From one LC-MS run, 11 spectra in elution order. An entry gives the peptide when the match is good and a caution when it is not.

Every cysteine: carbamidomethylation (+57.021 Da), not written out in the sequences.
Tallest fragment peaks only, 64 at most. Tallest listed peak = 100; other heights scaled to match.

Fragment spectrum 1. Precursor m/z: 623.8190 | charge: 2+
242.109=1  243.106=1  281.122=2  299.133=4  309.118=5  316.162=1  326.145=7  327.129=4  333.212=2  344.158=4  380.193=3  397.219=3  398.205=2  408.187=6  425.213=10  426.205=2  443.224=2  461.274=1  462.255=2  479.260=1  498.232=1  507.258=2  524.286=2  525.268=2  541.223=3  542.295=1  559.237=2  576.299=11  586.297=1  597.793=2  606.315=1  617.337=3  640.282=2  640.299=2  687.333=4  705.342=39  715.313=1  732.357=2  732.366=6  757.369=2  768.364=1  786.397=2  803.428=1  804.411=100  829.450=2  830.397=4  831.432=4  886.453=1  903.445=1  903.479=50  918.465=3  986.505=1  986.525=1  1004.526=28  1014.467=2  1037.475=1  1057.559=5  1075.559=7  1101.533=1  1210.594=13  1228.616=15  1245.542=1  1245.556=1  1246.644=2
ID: GNATVVENQ[Deamidated]SVK, probability 65%; or GNATVVEN[Deamidated]QSVK, probability 30%
Protein: Aerolysin family beta-barrel pore-forming toxin (D1632_11525, A0A3M7L8C0); Protein positions: 297-308; Taxon: Chryseobacterium nematophagum
Annotated peaks for the first candidate: 804.41 = y7, 903.48 = y8, 705.34 = y6, 1004.53 = y9, 576.30 = y5, 425.21 = b5-H2O, 1075.56 = y10, 326.15 = b4-H2O, 1057.56 = y10-H2O, 344.16 = b4, 327.13 = b4-NH3, 687.33 = y6-H2O, 443.22 = b5, 525.27 = b6-NH3, 462.26 = y4, 786.40 = y7-H2O, 524.29 = b6-H2O, 333.21 = y3, 886.45 = y8-NH3, 586.30 = y11-H2O 2+, 986.53 = y9-H2O, 243.11 = b3, 542.30 = b6, 316.16 = a4

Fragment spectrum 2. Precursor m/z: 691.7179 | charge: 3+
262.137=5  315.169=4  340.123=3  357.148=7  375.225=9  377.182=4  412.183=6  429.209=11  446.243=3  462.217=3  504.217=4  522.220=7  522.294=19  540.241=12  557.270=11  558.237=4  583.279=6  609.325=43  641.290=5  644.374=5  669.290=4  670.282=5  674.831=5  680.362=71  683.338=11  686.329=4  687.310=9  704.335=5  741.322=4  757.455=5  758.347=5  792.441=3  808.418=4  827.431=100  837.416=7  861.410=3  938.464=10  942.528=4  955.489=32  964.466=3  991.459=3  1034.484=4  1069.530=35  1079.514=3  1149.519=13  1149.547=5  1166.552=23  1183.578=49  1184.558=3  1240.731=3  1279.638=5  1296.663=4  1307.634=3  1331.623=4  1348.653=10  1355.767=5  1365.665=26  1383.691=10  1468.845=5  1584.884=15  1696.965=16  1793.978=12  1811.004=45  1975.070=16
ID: VYNLDIN[Deamidated]GLKNALSNAPKK, probability 98%
Intensity explained: 18%; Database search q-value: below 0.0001
Annotated peaks: 1811.00 = y17, 955.49 = b18-NH3 2+, 1696.97 = y16, 1793.98 = y17-NH3, 1355.77 = y13, 644.37 = y6, 1468.85 = y14, 757.46 = y7, 377.18 = b3, 942.53 = y9, 1240.73 = y12, 792.44 = y15 2+

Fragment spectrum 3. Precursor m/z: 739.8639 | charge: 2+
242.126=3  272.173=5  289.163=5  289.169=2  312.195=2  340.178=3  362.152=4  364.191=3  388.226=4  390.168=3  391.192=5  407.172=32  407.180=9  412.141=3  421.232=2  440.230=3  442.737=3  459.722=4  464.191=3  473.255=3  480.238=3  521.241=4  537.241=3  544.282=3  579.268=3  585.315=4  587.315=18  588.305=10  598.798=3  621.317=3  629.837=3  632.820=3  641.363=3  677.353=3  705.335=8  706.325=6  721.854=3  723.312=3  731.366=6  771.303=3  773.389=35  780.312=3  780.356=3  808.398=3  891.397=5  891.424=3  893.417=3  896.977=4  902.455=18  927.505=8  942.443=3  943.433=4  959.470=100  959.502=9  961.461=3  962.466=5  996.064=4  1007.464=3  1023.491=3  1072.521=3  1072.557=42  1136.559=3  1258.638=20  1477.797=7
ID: GYWIGQWQ[Deamidated]AVNR, probability 95%
Intensity explained: 51%; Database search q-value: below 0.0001; Protein: RagB/SusD family nutrient uptake outer membrane protein (D1632_13010, A0A3M7L919); Protein positions: 102-113; Taxon: Chryseobacterium nematophagum
Annotated peaks: 959.47 = y8, 1072.56 = y9, 407.17 = b3, 1258.64 = y10, 902.46 = y7, 588.31 = y5, 705.34 = b6, 289.16 = y2, 388.23 = y3, 891.42 = b7, 480.24 = y8 2+, 942.44 = y8-NH3

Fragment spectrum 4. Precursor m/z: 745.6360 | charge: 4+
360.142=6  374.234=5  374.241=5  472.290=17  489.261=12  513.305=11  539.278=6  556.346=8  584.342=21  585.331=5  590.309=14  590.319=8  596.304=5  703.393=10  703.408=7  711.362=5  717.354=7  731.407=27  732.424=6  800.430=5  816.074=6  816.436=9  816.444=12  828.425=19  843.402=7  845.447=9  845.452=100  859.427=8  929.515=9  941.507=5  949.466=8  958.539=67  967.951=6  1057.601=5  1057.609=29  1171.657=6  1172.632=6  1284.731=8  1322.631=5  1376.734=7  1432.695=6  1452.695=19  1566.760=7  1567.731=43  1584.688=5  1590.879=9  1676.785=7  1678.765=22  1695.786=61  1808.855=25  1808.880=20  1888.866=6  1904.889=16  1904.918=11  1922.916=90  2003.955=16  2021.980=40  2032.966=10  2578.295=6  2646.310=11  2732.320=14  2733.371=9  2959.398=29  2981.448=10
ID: KGDVLAFNIVNIQDSSSNKDMITN[Deamidated]NLK, probability 90%; or KGDVLAFNIVNIQDSSSNKDMITNN[Deamidated]LK, probability 5%
Intensity explained: 66%; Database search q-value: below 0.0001; Protein: Uncharacterized protein (D1632_15940, A0A3M7LA08); Protein positions: 131-157; Taxon: Chryseobacterium nematophagum
Annotated peaks for the first candidate: 845.45 = b8, 1922.92 = y17, 958.54 = b9, 1695.79 = y15, 1567.73 = y14, 2021.98 = y18, 731.41 = b7, 1678.77 = y15-NH3, 584.34 = b6, 1808.88 = y16, 1452.70 = y13, 828.43 = b8-NH3, 1904.89 = y17-H2O, 2003.96 = y18-H2O, 489.26 = y4, 513.31 = b5, 703.39 = y6, 816.44 = y7-H2O, 590.32 = y5, 949.47 = y8, 1284.73 = b12, 556.35 = a6, 1171.66 = b11, 539.28 = y9 2+, 1057.60 = b10, 596.30 = y10 2+, 941.51 = b9-NH3, 374.24 = y3

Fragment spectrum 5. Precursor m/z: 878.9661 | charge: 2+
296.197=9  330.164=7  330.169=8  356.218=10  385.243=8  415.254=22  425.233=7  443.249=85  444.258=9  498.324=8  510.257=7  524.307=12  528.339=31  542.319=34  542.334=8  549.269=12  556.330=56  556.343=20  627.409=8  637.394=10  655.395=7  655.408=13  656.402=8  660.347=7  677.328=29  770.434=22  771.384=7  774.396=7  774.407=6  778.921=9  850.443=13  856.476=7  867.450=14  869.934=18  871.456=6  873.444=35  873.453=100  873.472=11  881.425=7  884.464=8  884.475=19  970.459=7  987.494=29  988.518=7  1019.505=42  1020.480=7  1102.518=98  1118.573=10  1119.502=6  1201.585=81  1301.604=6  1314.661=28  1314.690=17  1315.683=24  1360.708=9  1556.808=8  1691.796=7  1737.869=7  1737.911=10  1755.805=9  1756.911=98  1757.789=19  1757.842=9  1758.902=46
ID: LSLQ[Deamidated]IVDNPVQN[Deamidated]GMVK, probability 98%
Intensity explained: 62%; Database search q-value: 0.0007
Annotated peaks: 873.45 = y8, 1102.52 = y10, 1756.91 = precursor, 443.25 = b4, 1201.59 = y11, 556.33 = b5, 528.34 = a5, 987.49 = y9, 677.33 = y6, 1314.66 = y12, 770.43 = b7, 415.25 = a4, 884.48 = b8, 867.45 = b8-NH3, 655.41 = b6, 549.27 = y5, 356.22 = LQ[Deamidated]I internal, 637.39 = b6-H2O, 296.20 = b3-H2O, 627.41 = a6, 1556.81 = y14, 330.16 = SLQ[Deamidated] internal, 425.23 = b4-H2O, 856.48 = a8, 970.46 = y9-NH3

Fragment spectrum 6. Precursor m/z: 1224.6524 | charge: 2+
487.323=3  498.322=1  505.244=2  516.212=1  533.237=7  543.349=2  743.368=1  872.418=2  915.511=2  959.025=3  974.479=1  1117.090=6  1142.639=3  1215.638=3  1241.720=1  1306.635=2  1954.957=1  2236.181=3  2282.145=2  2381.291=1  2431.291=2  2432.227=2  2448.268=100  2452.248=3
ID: TNPGYPIEYTAVNIGSN[Deamidated]LPVTVK, probability 80%
Annotated peaks: 2448.27 = precursor, 533.24 = b5, 1117.09 = y21 2+, 1215.64 = precursor-H2O 2+, 1142.64 = y11, 915.51 = y9, 505.24 = a5, 543.35 = y5, 1306.64 = b12, 872.42 = b8, 743.37 = b7, 1241.72 = y12, 516.21 = b5-NH3

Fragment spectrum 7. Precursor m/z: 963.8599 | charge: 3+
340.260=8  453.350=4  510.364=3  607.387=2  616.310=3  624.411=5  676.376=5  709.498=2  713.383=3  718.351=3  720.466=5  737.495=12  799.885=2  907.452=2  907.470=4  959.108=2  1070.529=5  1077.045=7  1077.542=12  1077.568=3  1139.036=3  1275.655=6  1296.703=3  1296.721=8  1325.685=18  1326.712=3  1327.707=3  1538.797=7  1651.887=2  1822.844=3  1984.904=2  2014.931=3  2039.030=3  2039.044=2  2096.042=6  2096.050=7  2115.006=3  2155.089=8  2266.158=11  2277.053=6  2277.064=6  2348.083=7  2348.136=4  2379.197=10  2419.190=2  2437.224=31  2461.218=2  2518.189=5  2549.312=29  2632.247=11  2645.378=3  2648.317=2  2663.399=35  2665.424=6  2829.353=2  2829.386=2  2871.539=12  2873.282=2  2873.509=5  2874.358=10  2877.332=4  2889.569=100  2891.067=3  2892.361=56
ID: IIILGNLGGSNWINVPNN[Deamidated]GRVEVGPTGK, probability 65%; or IIILGNLGGSNWINVPN[Deamidated]NGRVEVGPTGK, probability 20%
Annotated peaks for the first candidate: 2889.57 = precursor, 2663.40 = y26, 2437.22 = y24, 1325.69 = y13, 1077.54 = y21 2+ M+1, 737.50 = b7, 2266.16 = y22, 340.26 = b3, 1077.05 = y21 2+, 1538.80 = y15, 2096.05 = y20, 1275.66 = y25 2+, 624.41 = b6, 720.47 = b7-NH3, 453.35 = b4, 510.36 = b5, 2039.03 = y19, 2645.38 = y26-H2O, 1651.89 = y16, 2419.19 = y24-H2O, 607.39 = b6-NH3, 709.50 = a7

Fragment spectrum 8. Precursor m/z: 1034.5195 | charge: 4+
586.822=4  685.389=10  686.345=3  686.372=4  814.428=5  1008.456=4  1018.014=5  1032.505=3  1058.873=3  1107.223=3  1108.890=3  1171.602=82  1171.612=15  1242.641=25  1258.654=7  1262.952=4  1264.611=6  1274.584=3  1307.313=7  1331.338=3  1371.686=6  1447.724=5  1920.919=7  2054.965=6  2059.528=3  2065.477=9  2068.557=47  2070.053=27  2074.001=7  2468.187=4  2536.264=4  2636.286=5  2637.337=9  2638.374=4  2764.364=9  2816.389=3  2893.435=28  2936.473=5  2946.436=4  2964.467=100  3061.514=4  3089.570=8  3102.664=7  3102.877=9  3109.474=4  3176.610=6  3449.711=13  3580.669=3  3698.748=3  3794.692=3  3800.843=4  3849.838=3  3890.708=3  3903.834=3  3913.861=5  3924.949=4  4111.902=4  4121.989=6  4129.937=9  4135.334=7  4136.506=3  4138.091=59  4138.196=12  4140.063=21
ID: FSDNENLIIKFPDAEGNIKNYIVQ[Deamidated]EAPIM[Oxidation]EPELQAK, probability 40%; or FSDNENLIIKFPDAEGNIKN[Deamidated]YIVQEAPIM[Oxidation]EPELQAK, probability 10%; or FSDNENLIIKFPDAEGN[Deamidated]IKNYIVQEAPIM[Oxidation]EPELQAK, probability 10%; or FSDNEN[Deamidated]LIIKFPDAEGNIKNYIVQEAPIM[Oxidation]EPELQAK, probability 10%
Annotated peaks for the first candidate: 2964.47 = b26, 1171.60 = y10, 2893.44 = b25, 1242.64 = y11, 685.39 = y6, 2764.36 = b24, 3089.57 = y27, 1371.69 = y12, 814.43 = y7, 2936.47 = a26, 2536.26 = b22, 3924.95 = b35-CH4SO, 3061.51 = b27, 2946.44 = b26-H2O, 686.35 = y12 2+, 1058.87 = b28 3+

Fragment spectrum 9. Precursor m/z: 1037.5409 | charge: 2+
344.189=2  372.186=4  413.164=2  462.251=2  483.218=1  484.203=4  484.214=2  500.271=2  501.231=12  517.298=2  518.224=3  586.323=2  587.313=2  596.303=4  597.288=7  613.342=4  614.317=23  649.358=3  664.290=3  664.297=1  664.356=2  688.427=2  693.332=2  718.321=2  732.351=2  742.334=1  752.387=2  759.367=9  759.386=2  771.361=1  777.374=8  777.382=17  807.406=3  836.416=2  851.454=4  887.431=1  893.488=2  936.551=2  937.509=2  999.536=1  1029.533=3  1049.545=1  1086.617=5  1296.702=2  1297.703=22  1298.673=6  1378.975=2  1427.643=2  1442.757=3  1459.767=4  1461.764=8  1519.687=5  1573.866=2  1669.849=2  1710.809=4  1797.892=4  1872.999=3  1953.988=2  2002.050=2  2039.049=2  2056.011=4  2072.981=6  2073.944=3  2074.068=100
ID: NSGIQ[Deamidated]IYPNPVSDILN[Deamidated]VTK, probability 85%
Intensity explained: 63%; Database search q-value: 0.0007
Annotated peaks: 2074.07 = precursor, 614.32 = b6, 1297.70 = y12, 501.23 = b5, 759.37 = b7-H2O, 777.37 = b7, 597.29 = b6-NH3, 1086.62 = y10, 596.30 = b6-H2O, 372.19 = b4, 484.20 = b5-NH3, 1710.81 = b16-NH3, 649.36 = y12 2+, 1873.00 = y17, 1442.76 = y13-H2O, 586.32 = a6, 688.43 = y6, 1573.87 = y14, 462.25 = y4, 483.22 = b5-H2O

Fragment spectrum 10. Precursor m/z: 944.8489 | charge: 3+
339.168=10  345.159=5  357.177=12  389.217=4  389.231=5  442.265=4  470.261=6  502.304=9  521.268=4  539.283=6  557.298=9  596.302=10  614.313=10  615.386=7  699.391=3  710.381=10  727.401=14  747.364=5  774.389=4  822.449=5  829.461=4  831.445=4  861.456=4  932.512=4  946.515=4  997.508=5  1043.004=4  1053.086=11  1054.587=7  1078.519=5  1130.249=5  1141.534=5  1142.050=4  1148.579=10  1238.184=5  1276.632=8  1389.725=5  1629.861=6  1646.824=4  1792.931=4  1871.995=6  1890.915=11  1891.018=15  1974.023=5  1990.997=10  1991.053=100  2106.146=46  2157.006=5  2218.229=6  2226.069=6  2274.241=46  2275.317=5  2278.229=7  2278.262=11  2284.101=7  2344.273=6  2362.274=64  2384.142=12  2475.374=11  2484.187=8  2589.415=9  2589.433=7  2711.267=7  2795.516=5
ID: EINLSGIIPGNYIVAIETTTQTIN[Deamidated]KK with an M+1 precursor, probability 50%; or EINLSGIIPGNYIVAIETTTQ[Deamidated]TINKK with an M+1 precursor, probability 10%
Annotated peaks for the first candidate: 2362.27 = y22, 727.40 = b7, 357.18 = b3, 1053.09 = y19 2+, 2475.37 = y23, 614.31 = b6, 339.17 = b3-H2O, 596.30 = b6-H2O, 710.38 = b7-NH3, 557.30 = b5, 2589.42 = y24, 2344.27 = y22-H2O, 539.28 = b5-H2O, 470.26 = b4, 2218.23 = y20, 1238.18 = y23 2+, 442.27 = a4

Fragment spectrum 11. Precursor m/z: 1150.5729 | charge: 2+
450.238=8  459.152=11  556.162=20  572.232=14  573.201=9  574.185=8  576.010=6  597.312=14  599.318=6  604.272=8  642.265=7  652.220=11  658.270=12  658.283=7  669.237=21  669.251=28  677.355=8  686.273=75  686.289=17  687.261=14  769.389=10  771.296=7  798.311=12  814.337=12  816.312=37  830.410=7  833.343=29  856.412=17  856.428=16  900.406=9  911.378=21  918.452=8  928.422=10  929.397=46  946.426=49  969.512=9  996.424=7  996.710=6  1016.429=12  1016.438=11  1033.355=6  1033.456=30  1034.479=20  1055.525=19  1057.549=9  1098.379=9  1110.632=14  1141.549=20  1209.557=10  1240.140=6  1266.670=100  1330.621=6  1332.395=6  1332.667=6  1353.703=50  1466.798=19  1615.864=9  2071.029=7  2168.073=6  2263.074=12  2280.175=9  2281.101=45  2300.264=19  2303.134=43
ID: N[Deamidated]NNDNIFLSPLSISTAFAMTK with an M+1 precursor, probability 60%; or NNNDN[Deamidated]IFLSPLSISTAFAMTK with an M+1 precursor, probability 30%
Protein: Antithrombin-III (SERPINC1, P41361); Protein positions: 104-124; Taxon: Bos taurus
Annotated peaks for the first candidate: 1266.67 = y12, 686.27 = b6, 1353.70 = y13, 946.43 = b8, 929.40 = b8-NH3, 816.31 = b7-NH3, 1033.46 = b9, 833.34 = b7, 669.25 = b6-NH3, 556.16 = b5-NH3, 1141.55 = precursor-NH3 2+, 1466.80 = y14, 856.43 = y8, 597.31 = y5, 1016.43 = b9-NH3, 459.15 = b4, 769.39 = y7, 928.42 = b8-H2O, 969.51 = y9, 573.20 = b5, 677.36 = y13 2+, 450.24 = y4, 658.28 = a6, 1330.62 = b12

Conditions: This one is from Chryseobacterium nematophagum. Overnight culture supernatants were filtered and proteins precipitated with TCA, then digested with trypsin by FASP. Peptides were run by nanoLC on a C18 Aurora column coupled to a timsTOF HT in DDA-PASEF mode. The sample was digested using trypsin. Instrument for these spectra: timsTOF HT.